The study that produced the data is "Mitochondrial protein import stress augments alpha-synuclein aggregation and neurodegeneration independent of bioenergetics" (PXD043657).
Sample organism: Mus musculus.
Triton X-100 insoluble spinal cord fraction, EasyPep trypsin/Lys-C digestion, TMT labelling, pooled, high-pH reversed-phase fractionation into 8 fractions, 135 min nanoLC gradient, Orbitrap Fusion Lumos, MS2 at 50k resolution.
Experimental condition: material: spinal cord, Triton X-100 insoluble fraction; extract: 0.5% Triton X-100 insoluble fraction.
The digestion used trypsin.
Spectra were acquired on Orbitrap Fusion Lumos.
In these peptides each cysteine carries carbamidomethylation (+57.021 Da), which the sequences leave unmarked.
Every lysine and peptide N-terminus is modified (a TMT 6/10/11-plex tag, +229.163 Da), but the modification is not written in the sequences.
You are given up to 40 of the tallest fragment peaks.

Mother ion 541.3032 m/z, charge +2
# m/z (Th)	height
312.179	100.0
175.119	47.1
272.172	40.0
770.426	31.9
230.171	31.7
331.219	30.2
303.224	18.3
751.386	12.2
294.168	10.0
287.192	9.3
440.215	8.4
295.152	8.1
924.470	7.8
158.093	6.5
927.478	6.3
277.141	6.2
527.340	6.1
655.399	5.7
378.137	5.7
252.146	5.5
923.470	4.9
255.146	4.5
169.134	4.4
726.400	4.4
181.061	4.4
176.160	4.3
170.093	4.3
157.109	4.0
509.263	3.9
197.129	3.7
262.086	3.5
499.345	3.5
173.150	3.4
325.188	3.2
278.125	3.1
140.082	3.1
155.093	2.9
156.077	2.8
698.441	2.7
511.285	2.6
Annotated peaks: {"157.109": "y1-H2O+", "158.093": "y1-NH3+", "169.134": "internal PV-CO", "175.119": "y1+", "197.129": "internal PV", "230.171": "cleaved tag", "294.168": "y2-H2O+", "295.152": "y2-NH3+", "303.224": "a1+", "312.179": "y2+", "325.188": "internal PVQ", "331.219": "b1+", "440.215": "internal PVQD", "499.345": "a3+", "527.340": "b3+", "655.399": "b4+", "751.386": "y6+", "770.426": "b5+"}
Proposed peptide: TPVQDHR, 0.99
PTMs: only the fixed ones
Molecular formula: C43[13C]4H77N14[15N]O14
Calculated monoisotopic mass: 1080.5879 Da
Intensity explained: 71%
Cleavages seen: 5 of 6
Measured neutral mass: 1080.592 Da